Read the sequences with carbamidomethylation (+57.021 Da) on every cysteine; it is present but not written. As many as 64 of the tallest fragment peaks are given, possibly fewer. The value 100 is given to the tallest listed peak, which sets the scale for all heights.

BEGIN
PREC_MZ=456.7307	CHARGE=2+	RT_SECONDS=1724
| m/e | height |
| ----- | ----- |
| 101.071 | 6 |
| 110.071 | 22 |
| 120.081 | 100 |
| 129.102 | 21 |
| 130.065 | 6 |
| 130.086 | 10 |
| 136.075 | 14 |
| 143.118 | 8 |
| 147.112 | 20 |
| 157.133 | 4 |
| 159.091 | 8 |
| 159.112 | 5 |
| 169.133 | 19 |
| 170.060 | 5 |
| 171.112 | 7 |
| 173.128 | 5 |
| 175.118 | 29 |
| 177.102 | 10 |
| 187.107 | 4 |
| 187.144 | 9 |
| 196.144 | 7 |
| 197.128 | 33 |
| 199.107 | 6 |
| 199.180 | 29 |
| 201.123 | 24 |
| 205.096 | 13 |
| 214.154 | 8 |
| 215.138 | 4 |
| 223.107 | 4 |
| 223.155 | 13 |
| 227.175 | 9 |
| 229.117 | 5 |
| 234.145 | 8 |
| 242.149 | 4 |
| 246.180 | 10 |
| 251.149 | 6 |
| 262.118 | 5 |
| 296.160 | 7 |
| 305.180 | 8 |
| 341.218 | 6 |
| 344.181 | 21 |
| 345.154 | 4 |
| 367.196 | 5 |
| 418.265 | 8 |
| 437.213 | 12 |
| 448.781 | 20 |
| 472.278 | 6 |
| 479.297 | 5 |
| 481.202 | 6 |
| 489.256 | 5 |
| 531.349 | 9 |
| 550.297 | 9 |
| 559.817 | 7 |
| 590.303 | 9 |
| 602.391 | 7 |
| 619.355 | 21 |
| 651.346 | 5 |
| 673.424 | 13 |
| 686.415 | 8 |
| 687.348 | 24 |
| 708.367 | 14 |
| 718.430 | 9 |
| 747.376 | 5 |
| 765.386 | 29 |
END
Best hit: FGGTIFDR 99%
Molecular formula: C42H61N11O12
Precursor error: -3.6 ppm
Precursor neutral mass: 911.447 Da
Peaks accounted for: Imm-F (120.081) | y7 (765.386) | y1 (175.118) | y6 (708.367) | b2 (205.096) | y3 (437.213) | a2 (177.102) | y4 (550.297) | y5 (651.346) | b3 (262.118) | y7-H2O (747.376) | b4-H2O (345.154)

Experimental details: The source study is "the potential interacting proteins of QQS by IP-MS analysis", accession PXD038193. The sample material stems from Arabidopsis thaliana. Conditions of this sample: material: anthers; time: flower stage 12-15; genotype: QQS overexpression (35S:QQS-Flag); extract: anti-FLAG immunoprecipitation. Digestion enzyme: trypsin. Acquired on LTQ with HCD.